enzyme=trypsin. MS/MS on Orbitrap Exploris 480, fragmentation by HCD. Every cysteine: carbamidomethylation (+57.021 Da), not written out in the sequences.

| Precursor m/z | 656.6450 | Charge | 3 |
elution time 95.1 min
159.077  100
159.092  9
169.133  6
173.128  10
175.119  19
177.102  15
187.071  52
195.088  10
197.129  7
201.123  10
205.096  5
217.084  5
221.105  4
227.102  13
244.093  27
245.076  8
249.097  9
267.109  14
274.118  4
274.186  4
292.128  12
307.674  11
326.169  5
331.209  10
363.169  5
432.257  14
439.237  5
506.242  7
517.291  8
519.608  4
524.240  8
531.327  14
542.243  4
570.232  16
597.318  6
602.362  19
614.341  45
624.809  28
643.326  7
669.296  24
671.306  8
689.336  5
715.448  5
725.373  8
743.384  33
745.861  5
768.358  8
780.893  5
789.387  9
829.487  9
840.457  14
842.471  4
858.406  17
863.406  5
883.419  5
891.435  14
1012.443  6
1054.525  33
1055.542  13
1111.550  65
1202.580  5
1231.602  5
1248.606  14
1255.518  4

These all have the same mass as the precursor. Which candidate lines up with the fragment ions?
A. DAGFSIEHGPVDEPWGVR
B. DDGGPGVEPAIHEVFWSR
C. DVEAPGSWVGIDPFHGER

A.

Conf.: confident
Annotated peaks: 175.119 y1; 274.186 y2; 331.209 y3; 517.291 y4; 614.341 y5; 307.674 y5++; 743.384 y6; 858.406 y7; 1054.525 y9; 1111.550 y10; 1248.606 y11; 624.809 y11++; 689.336 y12++; 789.387 y14++; 891.435 y16++; 187.071 b2; 244.093 b3; 597.318 y5-NH3; 725.373 y6-H2O; 1231.602 y11-NH3; 159.077 a2; 169.133 internal PV-CO; 173.128 internal SI-CO; 177.102 internal GF-CO; 195.088 internal HG; 197.129 internal PV; 201.123 internal SI; 205.096 internal GF; 217.084 internal DE-CO; 227.102 internal EP; 245.076 internal DE; 249.097 internal EH-H2O; 267.109 internal EH; 274.118 internal GFS-H2O; 292.128 internal GFS; 363.169 internal AGFS; 159.092 W immonium
Likely co-fragmented peptide: HSMDVVVDEENLAVSIGR/3 at m/z 657.33, with 432.257 y4; 531.327 y5; 570.232 b5; 602.362 y6; 715.448 y7; 829.487 y8; 1012.443 b9; 1255.518 b11